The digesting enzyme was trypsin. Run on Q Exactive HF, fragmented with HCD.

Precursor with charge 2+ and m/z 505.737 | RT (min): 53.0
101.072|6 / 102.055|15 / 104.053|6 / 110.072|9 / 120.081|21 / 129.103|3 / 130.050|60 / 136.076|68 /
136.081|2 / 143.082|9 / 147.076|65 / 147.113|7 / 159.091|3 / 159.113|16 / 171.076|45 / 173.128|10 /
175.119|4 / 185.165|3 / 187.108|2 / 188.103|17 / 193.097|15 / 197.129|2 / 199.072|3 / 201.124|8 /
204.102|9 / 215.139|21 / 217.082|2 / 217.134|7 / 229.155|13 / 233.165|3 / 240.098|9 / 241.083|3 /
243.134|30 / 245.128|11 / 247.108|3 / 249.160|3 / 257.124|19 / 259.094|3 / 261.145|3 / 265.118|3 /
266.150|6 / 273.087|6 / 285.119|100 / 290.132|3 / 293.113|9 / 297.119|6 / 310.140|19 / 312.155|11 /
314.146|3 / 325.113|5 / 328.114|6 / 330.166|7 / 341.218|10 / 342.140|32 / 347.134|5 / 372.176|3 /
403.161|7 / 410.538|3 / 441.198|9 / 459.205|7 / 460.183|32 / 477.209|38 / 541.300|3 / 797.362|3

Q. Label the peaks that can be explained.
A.
147.076 → y1 +Q
310.140 → y2 +Y
243.134 → b2 +LE
372.176 → b3 +E
459.205 → b4 +S
130.050 → y1-NH3
293.113 → y2-NH3
441.198 → b4-H2O
215.139 → a2
312.155 → ESL-H2O internal
330.166 → ESL internal
101.072 → imm Q
102.055 → imm E
136.076 → imm Y

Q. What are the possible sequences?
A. LEESLEYQ, probability 0.98

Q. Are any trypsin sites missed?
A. None.

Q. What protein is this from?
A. Spectrin alpha chain, non-erythrocytic 1 (SPTAN1, Q13813), residues 1866 to 1873.

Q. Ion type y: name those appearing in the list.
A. y1 and y2.